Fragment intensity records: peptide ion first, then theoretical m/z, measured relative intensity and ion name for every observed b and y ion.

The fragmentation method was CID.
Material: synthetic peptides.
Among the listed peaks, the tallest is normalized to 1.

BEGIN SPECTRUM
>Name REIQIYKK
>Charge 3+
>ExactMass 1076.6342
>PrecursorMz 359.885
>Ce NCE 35
m/z,RA,assignment
147.113,0.08,y1
200.121,0.01,b3^2
219.639,0.15,y3^2
264.150,0.31,b4^2
275.208,0.11,y2
276.181,0.20,y4^2
286.151,0.45,b2
320.692,0.21,b5^2
340.211,0.09,y5^2
396.753,0.16,y6^2
399.235,0.85,b3
402.224,0.05,b6^2
438.271,1.00,y3
461.274,0.33,y7^2
466.272,0.09,b7^2
527.294,0.97,b4
551.355,0.65,y4
640.378,0.15,b5
679.414,0.04,y5
803.441,0.09,b6
END SPECTRUM

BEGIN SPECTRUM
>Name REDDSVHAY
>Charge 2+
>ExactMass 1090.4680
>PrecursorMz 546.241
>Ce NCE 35
m/z,RA,assignment
182.081,0.02,y1
253.118,0.03,y2
390.177,0.09,y3
401.178,0.04,b3
420.186,1.00,b7^2
455.704,0.62,b8^2
516.205,0.13,b4
576.278,0.06,y5
603.237,0.02,b5
691.305,0.03,y6
702.305,0.37,b6
839.364,0.09,b7
END SPECTRUM

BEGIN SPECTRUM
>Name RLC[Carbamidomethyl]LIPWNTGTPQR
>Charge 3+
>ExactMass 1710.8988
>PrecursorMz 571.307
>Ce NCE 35
m/z,RA,assignment
175.119,0.01,y1
270.192,0.02,b2
272.157,0.03,b4^2
328.699,0.14,b5^2
330.177,0.03,y6^2
377.226,0.05,b6^2
387.199,0.04,y7^2
400.230,0.13,y3
430.223,0.06,b3
470.265,0.06,b7^2
501.278,0.07,y4
527.287,0.16,b8^2
528.765,0.59,y9^2
543.307,0.25,b4
558.299,0.19,y5
577.811,0.05,b9^2
585.307,0.02,y10^2
606.321,0.09,b10^2
641.849,0.07,y11^2
656.391,1.00,b5
659.347,0.11,y6
705.372,0.01,b12^2
753.444,0.02,b6
769.401,0.03,b13^2
773.390,0.05,y7
939.523,0.10,b7
1053.566,0.03,b8
1056.522,0.08,y9
END SPECTRUM

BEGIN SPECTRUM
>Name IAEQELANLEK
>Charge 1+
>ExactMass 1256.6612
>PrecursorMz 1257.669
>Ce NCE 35
m/z,RA,assignment
389.239,0.03,y3
442.230,0.07,b4
503.282,0.43,y4
571.272,0.34,b5
574.320,0.50,y5
684.356,0.23,b6
687.404,0.54,y6
755.393,0.28,b7
816.446,0.29,y7
869.436,0.58,b8
944.505,0.31,y8
982.520,1.00,b9
1073.547,0.35,y9
1111.563,0.29,b10
1144.584,0.12,y10
END SPECTRUM

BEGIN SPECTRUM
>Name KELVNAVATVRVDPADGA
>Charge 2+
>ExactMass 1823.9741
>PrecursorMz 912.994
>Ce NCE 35
m/z,RA,assignment
371.229,0.03,b3
430.193,0.30,y5
450.233,0.02,y9^2
470.297,0.05,b4
500.757,0.02,y10^2
513.303,0.06,b10^2
536.275,0.02,y11^2
545.220,0.02,y6
584.340,0.03,b5
585.809,0.01,y12^2
591.354,0.02,b11^2
621.328,0.04,y13^2
640.888,0.03,b12^2
644.289,0.03,y7
655.377,0.11,b6
678.349,0.09,y14^2
698.401,0.17,b13^2
727.884,0.05,y15^2
746.928,0.05,b14^2
754.446,0.13,b7
782.446,0.29,b15^2
784.426,0.05,y16^2
800.390,0.20,y8
825.483,0.10,b8
839.960,1.00,b16^2
848.947,0.20,y17^2
868.471,0.79,b17^2
899.458,0.06,y9
926.531,0.08,b9
1000.506,0.15,y10
1025.599,0.10,b10
1071.543,0.29,y11
1170.611,0.17,y12
1181.700,0.04,b11
1241.648,0.10,y13
1280.769,0.05,b12
1355.691,0.17,y14
1395.795,0.59,b13
1454.760,0.04,y15
1567.844,0.06,y16
1696.886,0.02,y17
END SPECTRUM

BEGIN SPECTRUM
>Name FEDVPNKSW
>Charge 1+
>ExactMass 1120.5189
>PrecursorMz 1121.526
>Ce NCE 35
m/z,RA,assignment
392.145,0.04,b3
420.224,0.05,y3
491.214,0.03,b4
534.267,0.02,y4
588.266,0.01,b5
631.320,1.00,y5
702.309,0.03,b6
730.388,0.40,y6
830.404,0.08,b7
845.415,0.12,y7
917.436,0.42,b8
END SPECTRUM

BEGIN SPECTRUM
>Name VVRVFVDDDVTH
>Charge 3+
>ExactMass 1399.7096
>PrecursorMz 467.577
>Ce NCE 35
m/z,RA,assignment
156.077,0.05,y1
199.144,0.08,b2
227.660,0.02,b4^2
236.114,0.02,y4^2
257.124,0.09,y2
293.627,0.08,y5^2
301.195,0.21,b5^2
350.729,0.64,b6^2
355.245,0.09,b3
356.193,0.18,y3
400.675,0.26,y7^2
408.242,0.40,b7^2
454.314,0.15,b4
471.220,0.03,y4
474.209,0.02,y8^2
523.269,0.06,b9^2
523.743,0.09,y9^2
572.803,0.02,b10^2
586.247,0.38,y5
601.382,1.00,b5
623.327,0.04,b11^2
651.328,0.18,y11^2
700.450,0.31,b6
701.274,0.92,y6
800.342,0.09,y7
815.477,0.05,b7
END SPECTRUM

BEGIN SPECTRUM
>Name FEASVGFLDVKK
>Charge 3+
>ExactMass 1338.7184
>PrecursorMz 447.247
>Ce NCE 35
m/z,RA,assignment
277.118,0.16,b2
301.697,0.01,y5^2
348.155,0.01,b3
374.276,0.02,y3
375.231,0.02,y6^2
403.742,0.03,y7^2
453.276,0.02,y8^2
489.303,0.04,y4
496.792,0.06,y9^2
532.311,1.00,y10^2
596.832,0.08,y11^2
597.314,0.09,b11^2
602.387,0.03,y5
806.477,0.02,y7
END SPECTRUM

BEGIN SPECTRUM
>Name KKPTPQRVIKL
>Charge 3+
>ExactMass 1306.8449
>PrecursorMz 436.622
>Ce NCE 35
m/z,RA,assignment
129.102,0.11,b2^2
132.102,0.02,y1
257.197,0.07,b2
260.197,0.04,y2
373.281,0.01,y3
418.759,0.05,b7^2
427.285,0.21,y7^2
468.293,0.01,b8^2
477.808,0.03,y8^2
524.835,0.18,b9^2
526.335,1.00,y9^2
588.882,0.33,b10^2
590.382,0.81,y10^2
853.562,0.09,y7
END SPECTRUM

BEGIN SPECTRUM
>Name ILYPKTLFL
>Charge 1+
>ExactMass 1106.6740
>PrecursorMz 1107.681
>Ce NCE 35
m/z,RA,assignment
615.386,0.04,b5
621.397,0.04,y5
716.434,0.26,b6
718.450,1.00,y6
829.518,0.57,b7
881.513,0.37,y7
976.587,0.79,b8
994.597,0.10,y8
END SPECTRUM

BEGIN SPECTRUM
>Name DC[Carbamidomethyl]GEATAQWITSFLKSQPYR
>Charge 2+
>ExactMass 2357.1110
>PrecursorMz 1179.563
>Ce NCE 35
m/z,RA,assignment
435.235,0.16,y3
462.129,0.03,b4
533.166,0.04,b5
563.294,0.09,y4
634.214,0.05,b6
650.326,0.35,y5
670.372,0.03,y11^2
705.251,0.06,b7
763.412,0.05,y12^2
778.421,0.28,y6
827.441,0.03,y13^2
833.309,0.05,b8
862.960,0.13,y14^2
891.505,0.27,y7
898.420,0.06,b16^2
913.483,0.09,y15^2
949.002,0.34,y16^2
962.449,0.05,b17^2
1010.975,0.05,b18^2
1013.523,0.06,y17^2
1019.389,0.18,b9
1038.573,0.24,y8
1042.034,0.16,y18^2
1092.507,0.03,b19^2
1122.049,1.00,y19^2
1125.605,0.42,y9
1132.473,0.24,b10
1226.653,0.63,y10
1233.521,0.04,b11
1320.552,0.03,b12
1339.737,0.42,y11
1467.621,0.06,b13
1525.816,0.39,y12
1580.705,0.06,b14
1653.875,0.14,y13
1724.912,0.14,y14
1795.832,0.11,b16
1825.960,0.05,y15
1923.891,0.10,b17
END SPECTRUM

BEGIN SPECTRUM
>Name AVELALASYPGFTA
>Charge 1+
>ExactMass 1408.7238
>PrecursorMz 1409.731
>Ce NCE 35
m/z,RA,assignment
492.245,0.16,y5
597.361,0.11,b6
655.309,0.20,y6
668.398,0.24,b7
742.341,0.05,y7
755.430,0.09,b8
813.378,0.15,y8
918.493,0.53,b9
926.462,0.04,y9
997.499,0.05,y10
1110.583,0.09,y11
1219.636,0.20,b12
1239.626,0.05,y12
1320.683,1.00,b13
1338.694,0.07,y13
END SPECTRUM

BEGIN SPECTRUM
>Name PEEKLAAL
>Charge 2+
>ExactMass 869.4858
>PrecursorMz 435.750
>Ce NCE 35
m/z,RA,assignment
132.102,0.10,y1
203.139,0.20,y2
227.103,0.36,b2
258.181,0.02,y5^2
274.176,0.03,y3
299.166,0.02,b5^2
322.703,0.36,y6^2
334.684,0.11,b6^2
356.145,1.00,b3
370.203,0.46,b7^2
387.260,0.04,y4
484.240,0.11,b4
515.355,0.13,y5
597.324,0.12,b5
644.398,0.86,y6
668.361,0.31,b6
739.398,0.35,b7
773.440,0.37,y7
END SPECTRUM

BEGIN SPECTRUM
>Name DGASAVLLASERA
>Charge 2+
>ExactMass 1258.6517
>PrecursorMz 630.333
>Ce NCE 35
m/z,RA,assignment
246.156,0.02,y2
375.199,0.07,y3
402.162,0.03,b5
462.231,0.23,y4
501.230,0.08,b6
533.268,0.21,y5
572.820,0.01,y12^2
585.809,1.00,b12^2
614.314,0.08,b7
646.352,0.12,y6
727.398,0.16,b8
759.436,0.15,y7
798.436,0.20,b9
858.504,0.07,y8
885.468,0.07,b10
929.541,0.02,y9
1014.510,0.01,b11
1016.573,0.02,y10
END SPECTRUM